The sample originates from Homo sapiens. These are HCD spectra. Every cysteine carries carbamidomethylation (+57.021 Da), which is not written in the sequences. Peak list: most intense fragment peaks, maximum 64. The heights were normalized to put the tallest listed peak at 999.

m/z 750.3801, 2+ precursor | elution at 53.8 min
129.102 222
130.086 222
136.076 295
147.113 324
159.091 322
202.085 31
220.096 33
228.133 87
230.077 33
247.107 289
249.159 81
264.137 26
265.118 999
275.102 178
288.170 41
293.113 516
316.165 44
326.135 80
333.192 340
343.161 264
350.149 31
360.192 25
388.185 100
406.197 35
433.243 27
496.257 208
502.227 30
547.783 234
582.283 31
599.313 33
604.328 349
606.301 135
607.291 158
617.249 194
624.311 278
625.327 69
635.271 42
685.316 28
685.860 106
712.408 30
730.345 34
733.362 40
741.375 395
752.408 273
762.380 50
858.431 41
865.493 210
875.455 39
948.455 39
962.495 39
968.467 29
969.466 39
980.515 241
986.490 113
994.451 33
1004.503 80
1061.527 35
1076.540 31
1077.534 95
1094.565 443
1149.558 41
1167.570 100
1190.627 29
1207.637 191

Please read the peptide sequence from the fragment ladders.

From precursor m/z 750.3801 and charge 2+, the neutral mass comes to 1498.746 Da.

With water plus a proton (19.018) as the starting point, the y ladder from the C-terminus reads:
y1 147.113: +128.095 = K
y2 333.192: +186.079 = W
y3 496.257: +163.065 = Y
y4 624.311: +128.054 = Q
y5 752.408: +128.097 = K
y6 865.493: +113.085 = L/I
y7 980.515: +115.022 = D
y8 1094.565: +114.050 = N
y9 1207.637: +113.072 = L/I
What remains between the final y ion and the whole peptide (MH+)? 292.12 = a gap (could be E + Y, in either order)

Stepping through the b ions from the N-terminus, beginning from a proton (1.007):
b2 293.113: +292.106 = a gap (could be E + Y, in either order)
b3 406.197: +113.084 = L/I
b5 635.271: +229.074 = a gap (could be D + N, in either order)
b ion 1004.503: +369.232 = a stretch that the mass alone does not identify
b ion 1167.570: +163.067 = Y
Last b ion to whole peptide (MH+, less water): 314.17 = a gap (could be K + W, in either order)

Sequence with mass gaps: <gap 292.106>LNDLKQYWK. Each L may be isoleucine.

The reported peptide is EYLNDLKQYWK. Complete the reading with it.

292.106 = EY (calculated 292.106)
Peptide mass: 1498.746 Da (calculated).

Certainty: very high, 99%
Matched peaks:
129.102: y1-H2O
130.086: y1-NH3
136.076: immonium Y
147.113: y1
159.091: immonium W
228.133: internal LN
230.077: internal ND
265.118: a2
275.102: b2-H2O
293.113: b2
316.165: y2-NH3
333.192: y2
343.161: internal LND
350.149: internal YW
388.185: b3-H2O
406.197: b3
496.257: y3
502.227: b4-H2O
547.783: y8++
604.328: y9++
606.301: y4-H2O
607.291: y4-NH3
617.249: b5-H2O
624.311: y4
635.271: b5
685.860: y10++
730.345: b6-H2O
741.375: prec-H2O++
752.408: y5
858.431: b7-H2O
865.493: y6
980.515: y7
986.490: b8-H2O
1004.503: b8
1076.540: y8-H2O
1077.534: y8-NH3
1094.565: y8
1149.558: b9-H2O
1167.570: b9
1190.627: y9-NH3
1207.637: y9